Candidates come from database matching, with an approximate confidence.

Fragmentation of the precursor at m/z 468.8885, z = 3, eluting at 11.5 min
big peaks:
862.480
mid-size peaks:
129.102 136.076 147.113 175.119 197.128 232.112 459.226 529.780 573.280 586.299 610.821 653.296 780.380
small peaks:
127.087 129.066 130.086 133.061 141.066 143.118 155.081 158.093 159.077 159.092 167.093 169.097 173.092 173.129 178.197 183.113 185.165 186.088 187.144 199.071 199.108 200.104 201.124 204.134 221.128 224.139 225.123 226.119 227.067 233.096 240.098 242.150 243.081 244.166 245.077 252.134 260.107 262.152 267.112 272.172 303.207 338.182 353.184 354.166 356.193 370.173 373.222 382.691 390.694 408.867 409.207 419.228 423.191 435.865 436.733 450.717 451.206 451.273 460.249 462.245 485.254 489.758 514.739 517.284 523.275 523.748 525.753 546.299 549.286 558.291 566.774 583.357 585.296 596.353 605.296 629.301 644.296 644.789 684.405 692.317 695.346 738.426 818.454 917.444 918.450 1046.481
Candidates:
1. VC[Carbamidomethyl]VEHH[Carbamidomethyl]TFYR (confidence 0.90)
Molecular formula: C62H89N19O17S
Error: +2.3 ppm
Intensity explained: 26%
Bonds covered: 9 of 9
Precursor neutral mass: 1403.644 Da
Residues the ladder does not order: none
Peak annotations: 136.076 is Y immonium, 158.093 is y1-NH3, 175.119 is y1, 232.112 is a2, 260.107 is b2, 338.182 is y2, 390.694 is y5(2+), 435.865 is y9(3+), 459.226 is y6(2+), 485.254 is y3, 514.739 is y7-H2O(2+), 523.748 is y7(2+), 573.280 is y8(2+), 586.299 is y4, 644.296 is y9-H2O(2+), 653.296 is y9(2+), 780.380 is y5, 917.444 is y6, 1046.481 is y7

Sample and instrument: Species sampled: Homo sapiens. The sample: strain: HEK-293T; material: cells; genotype: Flag empty vector; treatment: anti-Flag immunoprecipitation; time: 48 h after transfection; extract: Flag M2-agarose pull-down, SDS-PAGE. The digestion used trypsin. Fragmentation was carried out by HCD, with Orbitrap Fusion Lumos as the instrument.